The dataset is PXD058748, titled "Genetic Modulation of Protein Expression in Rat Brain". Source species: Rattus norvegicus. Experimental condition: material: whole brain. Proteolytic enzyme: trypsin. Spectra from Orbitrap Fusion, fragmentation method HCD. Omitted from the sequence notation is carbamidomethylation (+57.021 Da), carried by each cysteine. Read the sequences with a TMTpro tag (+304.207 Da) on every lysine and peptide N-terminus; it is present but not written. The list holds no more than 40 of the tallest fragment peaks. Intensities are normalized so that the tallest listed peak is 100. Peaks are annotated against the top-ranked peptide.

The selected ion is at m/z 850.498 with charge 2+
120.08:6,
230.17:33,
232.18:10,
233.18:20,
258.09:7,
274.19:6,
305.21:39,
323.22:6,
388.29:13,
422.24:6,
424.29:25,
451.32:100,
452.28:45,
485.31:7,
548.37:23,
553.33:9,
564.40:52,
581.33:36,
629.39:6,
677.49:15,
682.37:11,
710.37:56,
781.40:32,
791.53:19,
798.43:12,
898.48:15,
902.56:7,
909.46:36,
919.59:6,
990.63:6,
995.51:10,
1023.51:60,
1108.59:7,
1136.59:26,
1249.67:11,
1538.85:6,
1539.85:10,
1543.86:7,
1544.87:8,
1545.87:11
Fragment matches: y1 at 451.32, y2 at 564.40, y3 at 677.49, y4 at 791.53, y5 at 919.59, y6 at 990.63, b1 at 452.28, b2 at 581.33, b3 at 710.37, b4 at 781.40, b5 at 909.46, b6 at 1023.51, b7 at 1136.59, b8 at 1249.67, y5-NH3 at 902.56, a1 at 424.29, a2 at 553.33, a3 at 682.37, a6 at 995.51, a7 at 1108.59, Imm-F at 120.08, tag ion at 305.21
Peptide call: FEEAQNILK (0.99)
PTMs: only the fixed ones
Monoisotopic mass: 1698.9802 Da
Share of listed intensity explained: 75%
From protein: E3 SUMO-protein ligase RanBP2 (Ranbp2, A0A8I5YC36)
Protein's organism: Rattus norvegicus
Precursor neutral mass: 1698.981 Da